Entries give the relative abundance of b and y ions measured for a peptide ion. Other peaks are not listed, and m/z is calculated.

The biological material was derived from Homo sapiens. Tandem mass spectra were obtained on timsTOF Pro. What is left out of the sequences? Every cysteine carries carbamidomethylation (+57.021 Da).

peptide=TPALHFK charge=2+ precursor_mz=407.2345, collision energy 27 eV
294.181 : 22 [y2]
431.240 : 33 [y3]
520.288 : 25 [b5]
544.324 : 71 [y4]
615.361 : 100 [y5]
712.414 : 55 [y6]

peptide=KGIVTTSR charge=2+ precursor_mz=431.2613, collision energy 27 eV
299.208 : 31 [b3]
363.199 : 25 [y3]
464.246 : 49 [y4]
563.315 : 30 [y5]
676.399 : 25 [y6]
687.404 : 18 [b7]
733.420 : 100 [y7]

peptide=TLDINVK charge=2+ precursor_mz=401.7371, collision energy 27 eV
246.181 : 100 [y2]
330.166 : 39 [b3]
360.224 : 57 [y3]
473.308 : 54 [y4]
588.335 : 71 [y5]
701.419 : 41 [y6]

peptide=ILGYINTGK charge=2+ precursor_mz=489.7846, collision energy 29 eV
204.134 : 71 [y2]
305.182 : 100 [y3]
419.225 : 85 [y4]
532.309 : 52 [y5]
752.394 : 73 [y7]
865.478 : 57 [y8]

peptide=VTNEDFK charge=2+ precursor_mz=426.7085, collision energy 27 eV
294.181 : 79 [y2]
409.208 : 55 [y3]
538.251 : 32 [y4]
652.294 : 56 [y5]
753.341 : 100 [y6]

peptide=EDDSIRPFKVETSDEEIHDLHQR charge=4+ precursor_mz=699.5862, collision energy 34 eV
403.207 : 77 [y6^2]
440.236 : 39 [y3]
459.749 : 100 [y7^2]
544.772 : 33 [b9^2]
553.320 : 28 [y4]
560.220 : 29 [b5]
588.791 : 21 [y9^2]
594.306 : 19 [b10^2]
658.828 : 31 [b11^2]
668.347 : 81 [y5]
716.321 : 50 [b6]
740.345 : 48 [y12^2]
804.866 : 32 [y13^2]
805.406 : 27 [y6]
810.381 : 32 [b14^2]
854.400 : 41 [y14^2]
918.448 : 30 [y15^2]
918.490 : 25 [y7]
939.424 : 30 [b16^2]
960.442 : 33 [b8]
1040.508 : 29 [y17^2]
1047.533 : 27 [y8]
1088.537 : 25 [b9]
1176.576 : 21 [y9]

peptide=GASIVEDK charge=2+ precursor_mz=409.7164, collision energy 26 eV
262.140 : 58 [y2]
391.182 : 73 [y3]
490.251 : 100 [y4]
603.335 : 30 [y5]
690.367 : 100 [y6]